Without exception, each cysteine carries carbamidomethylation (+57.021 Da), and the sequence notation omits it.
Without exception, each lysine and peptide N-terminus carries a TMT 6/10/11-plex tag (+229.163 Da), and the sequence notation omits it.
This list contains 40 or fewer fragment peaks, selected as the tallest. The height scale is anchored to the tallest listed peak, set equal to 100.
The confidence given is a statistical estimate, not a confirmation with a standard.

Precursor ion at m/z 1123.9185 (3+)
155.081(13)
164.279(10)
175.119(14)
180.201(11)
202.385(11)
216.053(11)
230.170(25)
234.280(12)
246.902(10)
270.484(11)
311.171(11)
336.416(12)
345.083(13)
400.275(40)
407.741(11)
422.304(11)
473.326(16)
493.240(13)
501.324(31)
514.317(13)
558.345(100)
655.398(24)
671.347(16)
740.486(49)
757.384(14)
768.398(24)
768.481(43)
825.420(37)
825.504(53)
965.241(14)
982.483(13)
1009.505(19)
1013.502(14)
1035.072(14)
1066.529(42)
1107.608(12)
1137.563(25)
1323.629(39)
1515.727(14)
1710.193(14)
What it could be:
* GLTGPIGP[Oxidation]P[Oxidation]GPAGAP[Oxidation]GDKGEAGPSGPP[Oxidation]GPTGAR - long shot, 15%
* GLTGPIGPP[Oxidation]GP[Oxidation]AGAP[Oxidation]GDKGEAGPSGPP[Oxidation]GPTGAR - long shot, 15%
Precursor neutral mass: 3368.734 Da
Labelled peaks for the leading candidate:
558.345 b4
825.504 b7
740.486 a6
768.481 b6
1066.529 y12
400.275 b2
1323.629 y15
825.420 y9
501.324 b3
230.170 tag ion
1137.563 y13
655.398 b5
768.398 y8
1009.505 y11
671.347 y7
473.326 a3
175.119 y1
155.081 internal GP

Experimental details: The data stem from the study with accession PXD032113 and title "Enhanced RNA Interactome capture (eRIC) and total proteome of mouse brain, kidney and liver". The material is from Mus musculus. Experimental condition: strain: C57BL/6J; genotype: wild type. The protease here was trypsin. Data were collected on Orbitrap Fusion Lumos.